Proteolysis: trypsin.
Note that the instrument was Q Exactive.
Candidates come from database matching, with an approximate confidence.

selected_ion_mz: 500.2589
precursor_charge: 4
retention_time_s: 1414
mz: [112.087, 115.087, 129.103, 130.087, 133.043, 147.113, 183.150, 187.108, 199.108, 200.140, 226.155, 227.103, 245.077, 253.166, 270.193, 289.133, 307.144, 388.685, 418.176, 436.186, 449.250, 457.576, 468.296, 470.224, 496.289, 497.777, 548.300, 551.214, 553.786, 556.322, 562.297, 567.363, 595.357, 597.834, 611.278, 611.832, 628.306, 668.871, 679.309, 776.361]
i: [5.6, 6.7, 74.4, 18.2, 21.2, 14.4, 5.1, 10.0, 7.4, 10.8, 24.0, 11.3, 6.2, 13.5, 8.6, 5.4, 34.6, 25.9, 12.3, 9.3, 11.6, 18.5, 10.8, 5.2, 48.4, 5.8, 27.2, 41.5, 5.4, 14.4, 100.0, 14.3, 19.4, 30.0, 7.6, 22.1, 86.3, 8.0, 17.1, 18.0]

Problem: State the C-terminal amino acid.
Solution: Lysine, written K.

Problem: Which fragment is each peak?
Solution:
147.11 y1+ +K
307.14 y2+ +C[+57.0215]
436.19 y3+ +E
551.21 y4+ +D
679.31 y5+ +K
776.36 y6+ +P
388.69 y6++
457.58 y11+++
628.31 b5+
449.25 b7++ +IR
497.78 b8++ +P
562.30 b9++ +E
611.83 b10++ +V
129.10 y1-H2O+
130.09 y1-NH3+
289.13 y2-H2O+
418.18 y3-H2O+
611.28 b5-NH3+
553.79 b9-NH3++
200.14 a2+
199.11 internal PE-CO
226.16 internal PK
227.10 internal PE
245.08 internal ED
270.19 internal LR
470.22 internal PKDE
496.29 internal IRPE
112.09 R-NH3 immonium
133.04 C(cam) immonium

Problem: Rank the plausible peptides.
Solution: NLREDIRPEVPKDEC[+57.0215]K, 99%

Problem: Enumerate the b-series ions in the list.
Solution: b5, b7, b8, b9 and b10.

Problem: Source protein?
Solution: Serotransferrin (TF, P27425), residues 346 to 361 (shared; other genes: 1).

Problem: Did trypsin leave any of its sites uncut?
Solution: 2, C-terminal to R3 and K12.

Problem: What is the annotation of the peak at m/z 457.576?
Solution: The ion y11+++ gives the peak at m/z 457.576; it corresponds to the last 11 residues (IRPEVPKDECK), charge 3+.